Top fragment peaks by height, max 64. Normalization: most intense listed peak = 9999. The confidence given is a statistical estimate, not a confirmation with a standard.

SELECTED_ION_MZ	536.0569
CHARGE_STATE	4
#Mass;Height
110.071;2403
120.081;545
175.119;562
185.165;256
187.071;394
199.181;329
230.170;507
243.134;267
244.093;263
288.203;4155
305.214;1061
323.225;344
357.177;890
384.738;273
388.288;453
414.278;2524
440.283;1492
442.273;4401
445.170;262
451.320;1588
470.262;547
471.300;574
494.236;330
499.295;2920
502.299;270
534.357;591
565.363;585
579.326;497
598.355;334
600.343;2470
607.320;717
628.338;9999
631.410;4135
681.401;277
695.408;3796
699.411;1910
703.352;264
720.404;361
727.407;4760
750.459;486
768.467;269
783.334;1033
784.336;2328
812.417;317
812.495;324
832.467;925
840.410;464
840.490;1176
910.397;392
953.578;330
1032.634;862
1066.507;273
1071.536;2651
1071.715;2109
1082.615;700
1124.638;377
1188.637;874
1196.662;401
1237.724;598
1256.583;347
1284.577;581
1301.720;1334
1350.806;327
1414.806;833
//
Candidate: [TMTpro]-HGEVILENIHPM[Oxidation]K[TMTpro] (99%)
Modifications: a TMTpro tag on the N-terminus, oxidation on M12 and a TMTpro tag on K13 | Monoisotopic mass: 2140.1960 Da | Matched intensity: 69% | Bond coverage: 12 of 12 | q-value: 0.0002 | Protein match: Nesprin-2 (Syne2, Q6ZWQ0) | Position in protein: 3919-3931 | Taxon: Mus musculus | Measured neutral mass: 2140.198 Da | Order taken from the database: none
Fragment matches: y1 (451.320); y2 (598.355); y3 (695.408); y4 (832.467); y7 (1188.637); y8 (1301.720); y9 (1414.806); b1 (442.273); b2 (499.295); b3 (628.338); b4 (727.407); b5 (840.490); b6 (953.578); b7 (1082.615); b8 (1196.662); y2-CH4SO (534.357); y3-CH4SO (631.410); y4-CH4SO (768.467); y7-CH4SO (1124.638); y8-CH4SO (1237.724); y9-CH4SO (1350.806); a1 (414.278); a2 (471.300); a3 (600.343); a4 (699.411); a5 (812.495); int. GE (187.071); int. LE (243.134); int. EN (244.093); int. LEN (357.177); int. ILEN (470.262); int. ENIH (494.236); immonium H (110.071); intact tag (305.214)

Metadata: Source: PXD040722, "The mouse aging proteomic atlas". Source organism: Mus musculus. Sample details: strain: C57BL/6J; genotype: wild type; mixed in run: ages 6, 15, 24 and 30 months. Proteolysis was carried out with trypsin. Acquisition instrument: Orbitrap Fusion Lumos.